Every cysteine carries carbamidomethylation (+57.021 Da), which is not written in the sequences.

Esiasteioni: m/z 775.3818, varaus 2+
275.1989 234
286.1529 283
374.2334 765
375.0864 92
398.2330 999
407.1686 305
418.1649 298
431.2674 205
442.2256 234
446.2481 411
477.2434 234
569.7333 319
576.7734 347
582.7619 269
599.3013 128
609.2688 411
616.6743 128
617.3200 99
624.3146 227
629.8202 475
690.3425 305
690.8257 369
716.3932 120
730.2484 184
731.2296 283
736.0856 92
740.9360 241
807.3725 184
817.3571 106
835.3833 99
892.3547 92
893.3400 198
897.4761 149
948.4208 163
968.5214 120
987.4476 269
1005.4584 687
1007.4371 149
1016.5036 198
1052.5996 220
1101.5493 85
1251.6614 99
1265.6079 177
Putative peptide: VANLFCEVNENIK
Est. probability: 0.99
Other possibilities: none found
Matched intensity: 38% | Backbone bonds with an ion: 7 of 12 | Measured neutral mass: 1548.749 Da | Residues the ladder does not order: V1-A2, C6-E7, N9-E10, N11-K13
Annotated peaks:
275.1989 234 "?"
286.1529 283 "?"
374.2334 765 "y3"
375.0864 92 "?"
398.2330 999 "b4"
407.1686 305 "?"
418.1649 298 "?"
431.2674 205 "?"
442.2256 234 "?"
446.2481 411 "?"
477.2434 234 "?"
569.7333 319 "?"
576.7734 347 "y9++"
582.7619 269 "?"
599.3013 128 "y5-H2O"
609.2688 411 "?"
616.6743 128 "?"
617.3200 99 "y5"
624.3146 227 "y10-H2O++"
629.8202 475 "?"
690.3425 305 "y11++"
690.8257 369 "?"
716.3932 120 "y6"
730.2484 184 "?"
731.2296 283 "?"
736.0856 92 "?"
740.9360 241 "?"
807.3725 184 "?"
817.3571 106 "b7-NH3"
835.3833 99 "?"
892.3547 92 "?"
893.3400 198 "?"
897.4761 149 "?"
948.4208 163 "?"
968.5214 120 "?"
987.4476 269 "y8-H2O"
1005.4584 687 "y8"
1007.4371 149 "?"
1016.5036 198 "?"
1052.5996 220 "?"
1101.5493 85 "?"
1251.6614 99 "?"
1265.6079 177 "y10"

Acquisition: Digested with trypsin.